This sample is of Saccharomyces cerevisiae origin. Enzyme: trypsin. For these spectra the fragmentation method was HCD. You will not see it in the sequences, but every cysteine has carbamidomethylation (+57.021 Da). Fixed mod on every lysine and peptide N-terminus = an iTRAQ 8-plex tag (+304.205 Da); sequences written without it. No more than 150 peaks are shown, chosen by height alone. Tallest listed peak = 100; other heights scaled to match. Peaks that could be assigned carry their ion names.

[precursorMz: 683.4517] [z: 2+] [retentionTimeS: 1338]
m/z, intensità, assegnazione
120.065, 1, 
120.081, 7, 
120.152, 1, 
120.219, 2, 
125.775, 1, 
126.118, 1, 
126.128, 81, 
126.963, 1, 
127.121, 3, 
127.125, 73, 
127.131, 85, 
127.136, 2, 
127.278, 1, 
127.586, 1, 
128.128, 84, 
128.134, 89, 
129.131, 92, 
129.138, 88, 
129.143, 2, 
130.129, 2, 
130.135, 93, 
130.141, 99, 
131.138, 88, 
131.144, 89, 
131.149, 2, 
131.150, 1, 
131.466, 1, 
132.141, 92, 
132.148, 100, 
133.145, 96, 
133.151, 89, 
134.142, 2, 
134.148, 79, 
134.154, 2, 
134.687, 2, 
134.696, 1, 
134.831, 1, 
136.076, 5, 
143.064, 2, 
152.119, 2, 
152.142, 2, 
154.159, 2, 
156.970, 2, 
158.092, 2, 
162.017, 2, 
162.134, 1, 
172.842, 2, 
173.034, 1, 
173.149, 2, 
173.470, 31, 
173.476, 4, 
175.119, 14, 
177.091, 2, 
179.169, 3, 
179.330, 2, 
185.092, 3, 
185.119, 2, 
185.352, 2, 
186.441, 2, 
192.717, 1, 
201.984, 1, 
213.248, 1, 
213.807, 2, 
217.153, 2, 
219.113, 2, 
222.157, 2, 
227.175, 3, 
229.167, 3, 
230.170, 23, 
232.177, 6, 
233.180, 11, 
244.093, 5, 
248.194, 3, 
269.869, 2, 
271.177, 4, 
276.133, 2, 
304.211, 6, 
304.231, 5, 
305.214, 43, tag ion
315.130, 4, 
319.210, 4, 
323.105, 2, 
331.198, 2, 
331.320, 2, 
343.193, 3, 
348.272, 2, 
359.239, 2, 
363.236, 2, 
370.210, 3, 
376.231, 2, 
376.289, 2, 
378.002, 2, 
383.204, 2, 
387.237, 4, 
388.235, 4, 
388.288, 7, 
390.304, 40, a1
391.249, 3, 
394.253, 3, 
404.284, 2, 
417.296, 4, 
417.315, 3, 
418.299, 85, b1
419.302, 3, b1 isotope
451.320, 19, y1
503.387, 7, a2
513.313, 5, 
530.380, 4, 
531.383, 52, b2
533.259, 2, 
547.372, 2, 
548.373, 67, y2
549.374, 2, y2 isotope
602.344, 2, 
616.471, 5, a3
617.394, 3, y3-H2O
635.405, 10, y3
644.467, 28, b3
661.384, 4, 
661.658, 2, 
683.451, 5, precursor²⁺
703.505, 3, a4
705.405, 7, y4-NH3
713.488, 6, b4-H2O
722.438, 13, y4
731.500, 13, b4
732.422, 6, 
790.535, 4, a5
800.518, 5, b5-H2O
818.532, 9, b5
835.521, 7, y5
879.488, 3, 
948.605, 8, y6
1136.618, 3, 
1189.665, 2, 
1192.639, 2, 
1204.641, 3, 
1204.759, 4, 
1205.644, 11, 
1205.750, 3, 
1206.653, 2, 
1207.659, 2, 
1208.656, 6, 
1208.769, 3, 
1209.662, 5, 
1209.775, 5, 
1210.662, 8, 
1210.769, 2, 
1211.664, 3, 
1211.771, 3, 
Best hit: LLLSSPK
Posterior probability: 99%
Formula: C49[13C]14H112N14[15N]2O16
Theoretical neutral mass: 1364.8853 Da
Mass error: +2.6 ppm
Share of listed intensity explained: 20%
Backbone bonds with an ion: 6 of 6
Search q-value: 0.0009
Source protein: Importin subunit alpha (SRP1, Q02821)
Taxon: Saccharomyces cerevisiae
Measured neutral mass: 1364.889 Da
Order not fixed by the main ion series: none